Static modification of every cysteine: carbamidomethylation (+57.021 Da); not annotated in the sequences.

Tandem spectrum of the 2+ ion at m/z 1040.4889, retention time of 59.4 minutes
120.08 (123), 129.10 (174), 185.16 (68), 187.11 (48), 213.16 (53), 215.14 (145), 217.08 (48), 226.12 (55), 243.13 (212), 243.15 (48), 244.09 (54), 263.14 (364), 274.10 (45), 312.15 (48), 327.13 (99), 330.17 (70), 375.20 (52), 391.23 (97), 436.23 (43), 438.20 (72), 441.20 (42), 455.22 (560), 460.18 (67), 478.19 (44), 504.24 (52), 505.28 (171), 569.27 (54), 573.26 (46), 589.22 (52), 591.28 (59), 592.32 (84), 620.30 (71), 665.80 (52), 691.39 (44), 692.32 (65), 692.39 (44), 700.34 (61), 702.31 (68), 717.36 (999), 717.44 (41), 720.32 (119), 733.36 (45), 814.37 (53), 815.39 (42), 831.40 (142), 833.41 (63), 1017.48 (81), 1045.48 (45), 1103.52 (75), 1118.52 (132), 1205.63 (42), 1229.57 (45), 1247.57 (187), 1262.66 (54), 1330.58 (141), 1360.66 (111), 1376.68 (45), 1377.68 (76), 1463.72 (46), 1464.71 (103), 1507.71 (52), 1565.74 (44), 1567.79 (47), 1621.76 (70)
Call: IVDQCSN[Deamidated]GGLDLDVGVFNR via the M+1 peak
Match confidence: 0.45
Competing matches: IVDQ[Deamidated]CSN[Deamidated]GGLDLDVGVFNR (0.20)
Measured neutral mass: 2078.963 Da (M+1 peak)
What each peak is for the leading candidate: 120.08 immonium F; 185.16 a2; 213.16 b2; 436.23 y3; 592.32 y5; 691.39 y6; 692.39 y6 13C; 1376.68 y13; 1377.68 y13 13C; 1463.72 y14; 1464.71 y14 13C

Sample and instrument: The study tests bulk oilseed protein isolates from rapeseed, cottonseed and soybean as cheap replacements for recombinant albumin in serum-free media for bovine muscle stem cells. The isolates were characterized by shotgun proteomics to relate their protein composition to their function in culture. Conditions of this sample: organism: Glycine max; material: soybean protein isolate; extract: alkaline extraction, acid precipitation, soluble at pH 7.2, ultrafiltration 3 kDa. Digestion: trypsin. Acquisition details: instrument Orbitrap Exploris 480, fragmentation HCD.